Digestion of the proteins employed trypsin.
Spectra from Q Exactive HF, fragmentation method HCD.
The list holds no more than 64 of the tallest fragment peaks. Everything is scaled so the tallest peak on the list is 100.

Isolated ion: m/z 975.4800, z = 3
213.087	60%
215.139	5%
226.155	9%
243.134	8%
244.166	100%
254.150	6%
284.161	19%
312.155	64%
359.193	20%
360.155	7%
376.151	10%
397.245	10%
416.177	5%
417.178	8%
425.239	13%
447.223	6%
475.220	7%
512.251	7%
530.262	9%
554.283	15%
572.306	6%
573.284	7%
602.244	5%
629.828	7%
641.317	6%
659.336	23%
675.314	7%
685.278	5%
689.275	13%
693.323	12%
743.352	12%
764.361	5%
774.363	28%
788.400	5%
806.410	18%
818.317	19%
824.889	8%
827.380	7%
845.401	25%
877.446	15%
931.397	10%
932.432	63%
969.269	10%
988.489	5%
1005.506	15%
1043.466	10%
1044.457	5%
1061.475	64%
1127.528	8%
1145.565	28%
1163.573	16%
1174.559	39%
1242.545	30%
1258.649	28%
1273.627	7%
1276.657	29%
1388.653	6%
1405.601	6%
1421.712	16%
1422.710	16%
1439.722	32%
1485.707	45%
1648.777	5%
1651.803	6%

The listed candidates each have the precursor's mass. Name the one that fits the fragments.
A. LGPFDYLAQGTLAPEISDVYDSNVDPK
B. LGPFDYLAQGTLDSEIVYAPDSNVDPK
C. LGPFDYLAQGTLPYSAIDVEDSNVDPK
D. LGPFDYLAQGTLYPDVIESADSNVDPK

D, peptide LGPFDYLAQGTLYPDVIESADSNVDPK. Compare the matched b and y ions: 14 for A, 14 for B, 15 for C and 24 for D.

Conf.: secure
Annotated peaks: 213.09: int(PD), 215.14: int(TL), 226.16: y2-H2O, 243.13: int(IE), 244.17: y2, 312.16: int(PDV), 359.19: y3, 360.16: int(PFD), 376.15: int(YPD), 416.18: int(DSNV), 417.18: int(GPFD), 425.24: int(PDVI), 475.22: int(YPDV), 512.25: b5-H2O, 530.26: b5, 554.28: int(PDVIE), 572.31: y5, 641.32: int(PDVIES), 659.34: y6, 675.31: b6-H2O, 693.32: b6, 743.35: y14^2, 774.36: y7, 788.40: b7-H2O, 806.41: b7, 824.89: y15^2, 845.40: y8, 877.45: b8, 932.43: y9, 1005.51: b9, 1043.47: y10-H2O, 1044.46: y10-NH3, 1061.48: y10, 1145.57: b11-H2O, 1163.57: b11, 1174.56: y11, 1258.65: b12-H2O, 1273.63: y12, 1276.66: b12, 1388.65: y13, 1421.71: b13-H2O, 1422.71: b13-H2O+i, 1439.72: b13, 1485.71: y14, 1648.78: y15, 1651.80: b15